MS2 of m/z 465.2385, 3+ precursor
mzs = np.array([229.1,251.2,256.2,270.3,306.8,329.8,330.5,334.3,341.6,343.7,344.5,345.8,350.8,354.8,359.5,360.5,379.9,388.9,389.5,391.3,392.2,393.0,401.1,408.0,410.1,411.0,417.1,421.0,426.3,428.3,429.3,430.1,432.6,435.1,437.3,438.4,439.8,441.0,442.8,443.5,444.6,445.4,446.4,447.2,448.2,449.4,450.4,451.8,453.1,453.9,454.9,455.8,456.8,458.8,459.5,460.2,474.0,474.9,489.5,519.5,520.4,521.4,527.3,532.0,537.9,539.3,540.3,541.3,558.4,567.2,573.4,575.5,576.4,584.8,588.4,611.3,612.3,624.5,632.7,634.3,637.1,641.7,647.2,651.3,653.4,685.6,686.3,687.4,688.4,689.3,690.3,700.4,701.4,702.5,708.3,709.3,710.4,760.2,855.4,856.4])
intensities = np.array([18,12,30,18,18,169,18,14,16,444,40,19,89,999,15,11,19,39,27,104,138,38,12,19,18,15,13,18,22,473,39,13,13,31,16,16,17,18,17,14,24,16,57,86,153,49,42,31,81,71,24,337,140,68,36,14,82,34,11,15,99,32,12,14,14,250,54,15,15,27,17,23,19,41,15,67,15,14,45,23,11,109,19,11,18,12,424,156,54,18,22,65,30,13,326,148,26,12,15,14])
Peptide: GREPVFPYWSR
Confidence in the match: 0.99
Alternative assignments: none close
Precursor mass error: -0.1 ppm
Observed mass: 1392.694 Da
Residues the ladder does not order: G1-V5, W9-R11
Peak labels: 448.2 [y3], 611.3 [y4], 708.3 [y5], 354.8 [y5 2+], 428.3 [y6 2+], 539.3 [b5], 686.3 [b6], 343.7 [b6 2+], 392.2 [b7 2+], 474.0 [b8 2+], 690.3 [y5-H2O], 540.3 [b5 iso1], 612.3 [y4 iso1], 687.4 [b6 iso1], 709.3 [y5 iso1]

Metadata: Species of origin: Ceratopteris richardii. Experimental condition: run type: fraction series; material: frond extract; extract: native extract, size exclusion chromatography. Proteins were cut into peptides with trypsin. Mass spectrometer: Orbitrap Fusion. Fragment tolerance: 0.5 m/z.